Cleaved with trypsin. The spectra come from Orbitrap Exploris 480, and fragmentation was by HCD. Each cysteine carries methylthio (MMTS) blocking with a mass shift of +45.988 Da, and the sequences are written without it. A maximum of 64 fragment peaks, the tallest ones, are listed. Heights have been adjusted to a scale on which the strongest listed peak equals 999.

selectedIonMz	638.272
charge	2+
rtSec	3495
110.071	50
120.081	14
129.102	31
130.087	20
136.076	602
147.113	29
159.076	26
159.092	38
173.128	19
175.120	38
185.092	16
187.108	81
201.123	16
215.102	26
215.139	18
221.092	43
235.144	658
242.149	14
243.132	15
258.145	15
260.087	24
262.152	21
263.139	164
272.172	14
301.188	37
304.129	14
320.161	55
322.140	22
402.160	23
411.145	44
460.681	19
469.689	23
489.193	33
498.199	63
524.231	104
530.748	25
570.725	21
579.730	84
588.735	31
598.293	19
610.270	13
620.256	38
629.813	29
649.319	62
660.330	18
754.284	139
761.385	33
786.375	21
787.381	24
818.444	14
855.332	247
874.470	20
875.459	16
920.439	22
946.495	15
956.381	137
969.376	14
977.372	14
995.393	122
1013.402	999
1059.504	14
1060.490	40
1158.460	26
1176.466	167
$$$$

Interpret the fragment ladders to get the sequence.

The precursor ion at m/z 638.272 carries charge 2+, so its neutral mass is 1274.529 Da.

y series, reading in from the C-terminus, initial value water plus a proton (19.018):
y1 175.120: +156.102 = R
y2 262.152: +87.032 = S
y3 411.145: +148.993 = C(+45.99)
y4 524.231: +113.086 = L/I
y6 754.284: +230.053 = tentatively D + D
y7 855.332: +101.048 = T
y8 956.381: +101.049 = T
y9 1013.402: +57.021 = G
y10 1176.466: +163.064 = Y
Taking the last y ion from MH+ leaves 99.07 = V

The b series goes from the N-terminus, and its starting value is a proton (1.007):
b2 263.139: +262.132 = maybe V + Y; order not shown
b3 320.161: +57.022 = G

Result: VYGTT[230.053 Da]LCSR, incomplete where a mass is shown. Leu and Ile weigh the same, so both are written L.

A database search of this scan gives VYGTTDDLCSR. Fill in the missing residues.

230.053: DD, 230.054 by calculation
Whole peptide: calculated 1274.527 Da, measured 1274.529.

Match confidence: confident
Fragment ions:
ion	m/z
immonium Y	136.076
internal GT	159.076
y1	175.120
internal YG	221.092
a2	235.144
y2	262.152
b2	263.139
internal YGT-H2O	304.129
b3	320.161
internal YGT	322.140
y3	411.145
y8-H2O^2	469.689
y9-H2O^2	498.199
y4	524.231
y10-H2O^2	579.730
y10^2	588.735
y6	754.284
y7	855.332
y8	956.381
y9-H2O	995.393
y9	1013.402
y10-H2O	1158.460
y10	1176.466